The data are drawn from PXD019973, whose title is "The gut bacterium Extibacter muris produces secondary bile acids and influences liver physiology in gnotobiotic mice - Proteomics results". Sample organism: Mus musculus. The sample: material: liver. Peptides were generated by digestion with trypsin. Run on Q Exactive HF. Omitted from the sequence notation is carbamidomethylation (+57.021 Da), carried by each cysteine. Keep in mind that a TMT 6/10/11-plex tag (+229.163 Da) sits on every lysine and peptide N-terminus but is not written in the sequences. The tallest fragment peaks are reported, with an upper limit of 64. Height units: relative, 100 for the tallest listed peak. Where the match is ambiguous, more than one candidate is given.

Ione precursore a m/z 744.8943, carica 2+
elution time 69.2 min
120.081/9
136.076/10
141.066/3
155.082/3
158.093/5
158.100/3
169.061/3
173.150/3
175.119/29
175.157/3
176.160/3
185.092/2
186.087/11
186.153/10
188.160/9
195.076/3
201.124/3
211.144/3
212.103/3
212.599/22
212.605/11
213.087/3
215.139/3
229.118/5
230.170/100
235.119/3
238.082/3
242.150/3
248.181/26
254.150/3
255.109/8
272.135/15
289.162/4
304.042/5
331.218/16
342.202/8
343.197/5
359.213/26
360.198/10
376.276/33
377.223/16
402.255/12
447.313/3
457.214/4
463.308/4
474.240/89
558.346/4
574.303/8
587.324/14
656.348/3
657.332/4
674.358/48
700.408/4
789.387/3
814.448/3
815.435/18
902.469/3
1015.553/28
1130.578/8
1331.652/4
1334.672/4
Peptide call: EN(deam)IIDLSNANR, 0.99
Modifications: deamidation on N2; Molecular formula: C59[13C]4H106N17[15N]O23; Calculated monoisotopic mass: 1487.7783 Da; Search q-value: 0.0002; Precursor neutral mass: 1487.774 Da; Residues the ladder does not order: L6-S7
Labelled peaks:
120.081/9 = ?
136.076/10 = ?
141.066/3 = ?
155.082/3 = ?
158.093/5 = y1-NH3+
158.100/3 = ?
169.061/3 = ?
173.150/3 = ?
175.119/29 = y1+
175.157/3 = ?
176.160/3 = ?
185.092/2 = ?
186.087/11 = int NA
186.153/10 = ?
188.160/9 = ?
195.076/3 = ?
201.124/3 = int LS
211.144/3 = ?
212.103/3 = ?
212.599/22 = ?
212.605/11 = ?
213.087/3 = ?
215.139/3 = ?
229.118/5 = int N(deam)I
230.170/100 = whole tag
235.119/3 = ?
238.082/3 = ?
242.150/3 = ?
248.181/26 = ?
254.150/3 = ?
255.109/8 = ?
272.135/15 = y2-NH3+
289.162/4 = y2+
304.042/5 = ?
331.218/16 = a1+
342.202/8 = int N(deam)II
343.197/5 = ?
359.213/26 = b1+
360.198/10 = y3+
376.276/33 = ?
377.223/16 = ?
402.255/12 = ?
447.313/3 = ?
457.214/4 = b2-NH3+
463.308/4 = ?
474.240/89 = b2+
558.346/4 = ?
574.303/8 = ?
587.324/14 = b3+
656.348/3 = y6-H2O+
657.332/4 = y6-NH3+
674.358/48 = y6+
700.408/4 = b4+
789.387/3 = y7+
814.448/3 = ?
815.435/18 = b5+
902.469/3 = y8+
1015.553/28 = b7+
1130.578/8 = y10+
1331.652/4 = ?
1334.672/4 = ?